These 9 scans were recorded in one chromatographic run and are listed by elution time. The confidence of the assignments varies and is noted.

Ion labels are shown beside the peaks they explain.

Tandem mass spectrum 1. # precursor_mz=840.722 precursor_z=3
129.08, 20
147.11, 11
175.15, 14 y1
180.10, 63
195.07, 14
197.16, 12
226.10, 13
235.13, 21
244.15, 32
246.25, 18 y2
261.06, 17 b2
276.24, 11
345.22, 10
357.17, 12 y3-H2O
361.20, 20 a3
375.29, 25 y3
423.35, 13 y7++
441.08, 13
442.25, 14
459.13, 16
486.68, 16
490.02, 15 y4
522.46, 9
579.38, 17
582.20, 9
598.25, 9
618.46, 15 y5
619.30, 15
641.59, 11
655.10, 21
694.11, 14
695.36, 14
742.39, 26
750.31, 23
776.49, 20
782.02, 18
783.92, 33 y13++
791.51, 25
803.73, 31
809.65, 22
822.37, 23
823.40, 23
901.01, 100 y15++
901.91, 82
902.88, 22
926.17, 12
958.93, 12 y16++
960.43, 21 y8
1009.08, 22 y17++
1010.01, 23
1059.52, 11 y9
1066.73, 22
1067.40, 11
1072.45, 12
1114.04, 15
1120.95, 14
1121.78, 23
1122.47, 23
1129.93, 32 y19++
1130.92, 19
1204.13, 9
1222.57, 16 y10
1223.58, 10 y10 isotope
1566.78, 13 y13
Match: IM[Oxidation]QNTDPHSQEYVDNLKDEAR picked at isotope +1
Confidence: 0.98
Also possible: -
Monoisotopic mass: 2518.1394 Da
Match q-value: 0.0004
Residues the ladder does not order: I1-M2, Q3-N4, P7-H8, S9-E11, N15-L16

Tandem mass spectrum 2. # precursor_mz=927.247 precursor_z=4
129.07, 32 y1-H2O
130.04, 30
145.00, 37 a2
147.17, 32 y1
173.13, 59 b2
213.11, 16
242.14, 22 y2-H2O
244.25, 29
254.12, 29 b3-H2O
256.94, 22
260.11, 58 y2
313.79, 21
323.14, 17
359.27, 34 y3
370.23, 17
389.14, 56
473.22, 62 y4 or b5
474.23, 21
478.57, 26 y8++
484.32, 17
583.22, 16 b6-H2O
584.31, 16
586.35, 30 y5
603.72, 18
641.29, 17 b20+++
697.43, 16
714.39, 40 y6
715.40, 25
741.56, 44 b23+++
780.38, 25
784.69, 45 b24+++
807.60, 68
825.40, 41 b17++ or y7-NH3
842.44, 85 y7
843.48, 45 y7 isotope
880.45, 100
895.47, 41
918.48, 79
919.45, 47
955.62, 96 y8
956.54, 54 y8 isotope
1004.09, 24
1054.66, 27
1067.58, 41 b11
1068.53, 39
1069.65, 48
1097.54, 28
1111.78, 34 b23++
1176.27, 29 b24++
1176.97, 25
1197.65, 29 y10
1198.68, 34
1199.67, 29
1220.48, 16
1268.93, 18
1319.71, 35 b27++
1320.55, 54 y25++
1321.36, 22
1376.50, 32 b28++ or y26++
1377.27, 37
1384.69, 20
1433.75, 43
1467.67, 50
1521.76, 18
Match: TAVSNKPAQGIGKKPATVGN[Deamidated]GEDESAELIQQINVLK
Confidence: 0.85
Also possible: TAVSN[Deamidated]KPAQGIGKKPATVGNGEDESAELIQQINVLK, 0.05
Same sequence; the site is what is uncertain.
Monoisotopic mass: 3704.9585 Da
Residues the ladder does not order: T1-A2, V3-I11, G12-N20, G21-D23, S25-A26, I32-N33

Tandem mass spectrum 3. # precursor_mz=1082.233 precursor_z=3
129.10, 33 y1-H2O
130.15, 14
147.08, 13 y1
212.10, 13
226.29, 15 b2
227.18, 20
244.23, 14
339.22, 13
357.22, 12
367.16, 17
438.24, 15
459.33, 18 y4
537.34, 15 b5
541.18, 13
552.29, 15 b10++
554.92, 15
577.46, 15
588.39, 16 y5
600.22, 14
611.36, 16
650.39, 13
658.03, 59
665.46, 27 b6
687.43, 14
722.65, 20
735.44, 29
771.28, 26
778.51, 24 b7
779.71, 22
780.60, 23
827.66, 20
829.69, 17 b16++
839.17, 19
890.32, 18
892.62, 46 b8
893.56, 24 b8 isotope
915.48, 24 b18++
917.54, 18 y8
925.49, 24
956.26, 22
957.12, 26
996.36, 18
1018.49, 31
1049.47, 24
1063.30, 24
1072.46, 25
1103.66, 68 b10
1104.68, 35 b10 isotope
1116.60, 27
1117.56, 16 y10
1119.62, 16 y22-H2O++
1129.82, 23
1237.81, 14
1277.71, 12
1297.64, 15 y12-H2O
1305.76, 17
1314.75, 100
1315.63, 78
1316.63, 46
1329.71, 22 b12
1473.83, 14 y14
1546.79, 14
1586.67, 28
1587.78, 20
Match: KPTPIQLNPNPEGTAVNGTPTAETN[Deamidated]LEALQK
Confidence: 0.55
Also possible: KPTPIQLNPNPEGTAVNGTPTAETNLEALQK picked at isotope +1, 0.25; KPTPIQLNPNPEGTAVN[Deamidated]GTPTAETNLEALQK, 0.10

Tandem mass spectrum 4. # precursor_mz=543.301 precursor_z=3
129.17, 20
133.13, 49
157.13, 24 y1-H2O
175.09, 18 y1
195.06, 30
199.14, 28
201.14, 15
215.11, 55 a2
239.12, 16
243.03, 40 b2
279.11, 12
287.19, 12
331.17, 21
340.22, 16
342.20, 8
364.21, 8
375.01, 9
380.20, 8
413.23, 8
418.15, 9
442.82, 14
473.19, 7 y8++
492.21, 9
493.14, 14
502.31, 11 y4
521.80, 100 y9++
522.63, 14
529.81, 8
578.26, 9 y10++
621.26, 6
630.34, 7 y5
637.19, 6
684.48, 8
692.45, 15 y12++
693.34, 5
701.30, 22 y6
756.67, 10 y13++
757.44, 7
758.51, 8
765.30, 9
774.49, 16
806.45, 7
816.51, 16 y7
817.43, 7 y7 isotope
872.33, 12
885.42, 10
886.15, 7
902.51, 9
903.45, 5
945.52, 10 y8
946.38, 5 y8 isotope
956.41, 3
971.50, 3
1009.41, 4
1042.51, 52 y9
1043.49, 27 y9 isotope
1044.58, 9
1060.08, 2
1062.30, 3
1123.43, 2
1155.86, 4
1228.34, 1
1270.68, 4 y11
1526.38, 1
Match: IELDIPEDAKDVIR picked at isotope +2
Confidence: 0.99
Also possible: -
Monoisotopic mass: 1624.8672 Da
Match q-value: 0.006
Residues the ladder does not order: D11-I13

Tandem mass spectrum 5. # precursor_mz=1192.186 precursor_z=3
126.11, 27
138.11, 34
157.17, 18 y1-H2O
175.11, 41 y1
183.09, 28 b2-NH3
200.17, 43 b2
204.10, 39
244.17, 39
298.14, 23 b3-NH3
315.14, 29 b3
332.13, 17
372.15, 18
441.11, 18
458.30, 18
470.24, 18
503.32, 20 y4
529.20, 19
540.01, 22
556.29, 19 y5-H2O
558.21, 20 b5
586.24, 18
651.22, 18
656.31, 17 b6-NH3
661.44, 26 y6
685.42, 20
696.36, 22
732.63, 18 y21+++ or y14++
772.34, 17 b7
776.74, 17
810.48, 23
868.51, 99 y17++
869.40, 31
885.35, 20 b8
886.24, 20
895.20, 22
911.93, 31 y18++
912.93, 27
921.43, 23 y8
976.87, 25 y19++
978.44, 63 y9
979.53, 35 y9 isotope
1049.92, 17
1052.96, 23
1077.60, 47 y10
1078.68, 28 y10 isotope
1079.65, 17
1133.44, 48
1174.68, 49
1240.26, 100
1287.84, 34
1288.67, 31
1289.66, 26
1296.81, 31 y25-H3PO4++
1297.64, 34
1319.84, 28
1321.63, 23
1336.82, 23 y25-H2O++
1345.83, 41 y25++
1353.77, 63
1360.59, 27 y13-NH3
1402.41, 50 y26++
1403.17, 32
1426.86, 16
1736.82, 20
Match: AQDQDDVLIVDS[Phospho]DEESPSSSNADVGMESASLKR
Confidence: 0.70
Also possible: AQDQDDVLIVDSDEES[Phospho]PSSSNADVGMESASLKR, 0.20
Same sequence; the site is what is uncertain.

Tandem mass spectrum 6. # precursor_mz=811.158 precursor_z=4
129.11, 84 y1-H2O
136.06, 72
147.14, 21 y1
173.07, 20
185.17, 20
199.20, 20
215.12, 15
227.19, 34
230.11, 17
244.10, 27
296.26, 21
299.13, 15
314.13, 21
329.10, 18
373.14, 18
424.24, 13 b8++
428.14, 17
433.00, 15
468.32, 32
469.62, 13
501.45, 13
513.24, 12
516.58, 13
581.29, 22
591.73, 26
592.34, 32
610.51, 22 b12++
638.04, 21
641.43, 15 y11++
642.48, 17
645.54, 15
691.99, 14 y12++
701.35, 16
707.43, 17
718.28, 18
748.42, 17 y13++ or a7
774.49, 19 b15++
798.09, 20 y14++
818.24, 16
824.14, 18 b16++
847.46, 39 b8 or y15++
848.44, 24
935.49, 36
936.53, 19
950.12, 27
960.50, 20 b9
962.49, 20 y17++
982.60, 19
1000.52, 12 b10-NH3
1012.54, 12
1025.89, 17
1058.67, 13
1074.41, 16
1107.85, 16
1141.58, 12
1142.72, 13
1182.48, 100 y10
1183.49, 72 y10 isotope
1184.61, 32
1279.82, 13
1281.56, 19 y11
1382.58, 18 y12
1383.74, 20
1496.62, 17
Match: MKETAQSALGSDVNDVVITVPFDFGESQKK picked at isotope +1
Confidence: 0.75
Also possible: MKETAQSALGSDVN[Deamidated]DVVITVPFDFGESQKK, 0.15
The extra dalton could be deamidation or an isotope peak.

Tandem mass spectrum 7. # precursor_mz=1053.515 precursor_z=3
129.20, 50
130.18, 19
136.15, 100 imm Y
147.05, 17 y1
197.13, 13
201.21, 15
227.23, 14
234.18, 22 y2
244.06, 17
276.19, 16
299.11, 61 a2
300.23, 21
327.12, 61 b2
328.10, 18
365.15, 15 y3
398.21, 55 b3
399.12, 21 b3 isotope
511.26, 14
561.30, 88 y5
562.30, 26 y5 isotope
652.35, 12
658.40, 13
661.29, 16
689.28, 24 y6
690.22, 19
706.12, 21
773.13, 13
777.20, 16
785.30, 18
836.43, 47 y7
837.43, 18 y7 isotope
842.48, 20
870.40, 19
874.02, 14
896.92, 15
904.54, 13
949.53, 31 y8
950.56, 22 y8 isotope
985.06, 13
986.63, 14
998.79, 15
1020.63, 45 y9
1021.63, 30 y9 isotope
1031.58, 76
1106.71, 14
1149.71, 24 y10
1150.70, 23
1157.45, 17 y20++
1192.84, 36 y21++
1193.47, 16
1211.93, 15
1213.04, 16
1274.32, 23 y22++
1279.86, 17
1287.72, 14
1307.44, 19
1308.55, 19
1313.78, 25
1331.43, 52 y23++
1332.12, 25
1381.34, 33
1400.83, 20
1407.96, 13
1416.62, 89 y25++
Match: YYAVNYALRDGIDDESYEAIFKPVMSK picked at isotope +1
Confidence: 0.80
Also possible: YYAVN[Deamidated]YALRDGIDDESYEAIFKPVMSK, 0.20
The extra dalton could be deamidation or an isotope peak.
Source protein: Probable histone deacetylase 1-A (hdac1-a, Q91695)

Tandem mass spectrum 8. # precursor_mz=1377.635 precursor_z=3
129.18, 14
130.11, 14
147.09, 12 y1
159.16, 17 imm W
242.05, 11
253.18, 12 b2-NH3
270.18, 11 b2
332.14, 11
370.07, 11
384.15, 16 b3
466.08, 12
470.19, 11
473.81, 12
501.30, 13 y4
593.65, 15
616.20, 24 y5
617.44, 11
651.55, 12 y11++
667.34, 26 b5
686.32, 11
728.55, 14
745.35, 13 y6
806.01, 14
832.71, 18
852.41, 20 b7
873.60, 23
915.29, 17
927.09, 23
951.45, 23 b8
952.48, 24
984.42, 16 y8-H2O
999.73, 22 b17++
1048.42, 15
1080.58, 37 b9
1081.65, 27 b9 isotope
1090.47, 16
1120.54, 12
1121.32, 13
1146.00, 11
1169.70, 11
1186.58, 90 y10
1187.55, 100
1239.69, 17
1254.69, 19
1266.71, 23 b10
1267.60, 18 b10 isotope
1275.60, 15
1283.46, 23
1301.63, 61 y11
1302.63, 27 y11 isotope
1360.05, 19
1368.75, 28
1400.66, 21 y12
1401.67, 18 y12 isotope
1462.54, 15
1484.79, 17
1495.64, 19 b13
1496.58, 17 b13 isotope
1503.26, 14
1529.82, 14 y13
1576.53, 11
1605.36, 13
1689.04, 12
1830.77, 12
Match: IRNPWGQVEWTGAWSDNSSEWNEVDPSEQEDLQLK picked at isotope +1
Confidence: 0.95
Also possible: -
Monoisotopic mass: 4128.8726 Da
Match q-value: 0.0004
Source protein: Calpain-1 catalytic subunit (capn11.L, Q6PAF2)
Residues the ladder does not order: I1-R2, P4-W5, G6-Q7, T11-A13, W14-N17, S18-N22, P26-Q29, L32-L34

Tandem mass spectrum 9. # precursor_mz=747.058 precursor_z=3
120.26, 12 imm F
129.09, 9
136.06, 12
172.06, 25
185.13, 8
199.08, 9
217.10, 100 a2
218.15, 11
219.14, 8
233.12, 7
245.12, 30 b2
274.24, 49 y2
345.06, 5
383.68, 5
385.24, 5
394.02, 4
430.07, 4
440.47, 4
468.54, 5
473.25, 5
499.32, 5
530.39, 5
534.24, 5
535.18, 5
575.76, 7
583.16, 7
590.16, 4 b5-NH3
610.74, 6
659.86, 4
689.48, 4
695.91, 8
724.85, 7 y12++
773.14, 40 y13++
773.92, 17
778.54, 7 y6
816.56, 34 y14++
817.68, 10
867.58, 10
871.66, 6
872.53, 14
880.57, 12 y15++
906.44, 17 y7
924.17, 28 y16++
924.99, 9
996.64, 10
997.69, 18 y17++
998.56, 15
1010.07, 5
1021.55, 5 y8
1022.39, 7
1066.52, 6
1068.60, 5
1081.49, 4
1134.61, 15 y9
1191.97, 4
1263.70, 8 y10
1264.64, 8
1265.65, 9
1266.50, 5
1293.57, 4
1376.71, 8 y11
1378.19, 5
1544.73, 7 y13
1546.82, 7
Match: MIFSQSPALELDKFLEDVR picked at isotope +1
Confidence: 0.99
Also possible: -
Monoisotopic mass: 2237.1402 Da
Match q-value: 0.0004
Residues the ladder does not order: M1-I2, F14-D17, V18-R19

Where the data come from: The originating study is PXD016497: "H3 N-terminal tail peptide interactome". The sample derives from Xenopus laevis. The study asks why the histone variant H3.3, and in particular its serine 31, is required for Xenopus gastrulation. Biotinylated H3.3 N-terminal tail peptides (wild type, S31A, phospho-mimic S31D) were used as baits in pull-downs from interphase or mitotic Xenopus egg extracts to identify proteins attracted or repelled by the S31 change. Sample details: material: egg extract; extract: biotinylated H3.3 N-terminal tail peptide pull-down, streptavidin beads. Digestion was done with trypsin. Which instrument and fragmentation? Orbitrap Fusion and HCD. Fragment masses are of low resolution, good to about 0.5 m/z.